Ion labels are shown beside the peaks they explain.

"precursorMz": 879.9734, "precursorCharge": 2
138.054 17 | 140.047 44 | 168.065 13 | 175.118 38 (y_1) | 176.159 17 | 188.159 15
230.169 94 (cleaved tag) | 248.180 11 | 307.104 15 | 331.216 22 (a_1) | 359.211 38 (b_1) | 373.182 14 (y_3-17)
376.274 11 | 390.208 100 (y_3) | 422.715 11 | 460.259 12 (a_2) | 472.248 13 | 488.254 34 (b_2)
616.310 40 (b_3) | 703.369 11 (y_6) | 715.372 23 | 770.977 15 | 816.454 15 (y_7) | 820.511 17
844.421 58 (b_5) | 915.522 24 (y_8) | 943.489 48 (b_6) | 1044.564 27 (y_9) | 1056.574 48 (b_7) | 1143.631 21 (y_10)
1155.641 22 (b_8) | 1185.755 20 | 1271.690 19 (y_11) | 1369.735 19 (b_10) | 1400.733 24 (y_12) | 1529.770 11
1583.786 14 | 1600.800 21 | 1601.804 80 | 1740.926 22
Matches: {"[TMT6plex]-EEQVEVLVVDNTR": 0.99}
PTMs: a TMT 6/10/11-plex tag on the N-terminus; Chemical formula: C72[13C]4H128N19[15N]O27; Theoretical neutral mass: 1757.9362 Da; Precursor error: -2.3 ppm; Bonds covered: 10 of 12; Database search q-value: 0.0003

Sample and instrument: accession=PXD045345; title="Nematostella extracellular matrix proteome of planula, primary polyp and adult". Derived from Nematostella vectensis. The sample: material: decellularized mesoglea (extracellular matrix). Protease used: trypsin. Measured on Q Exactive.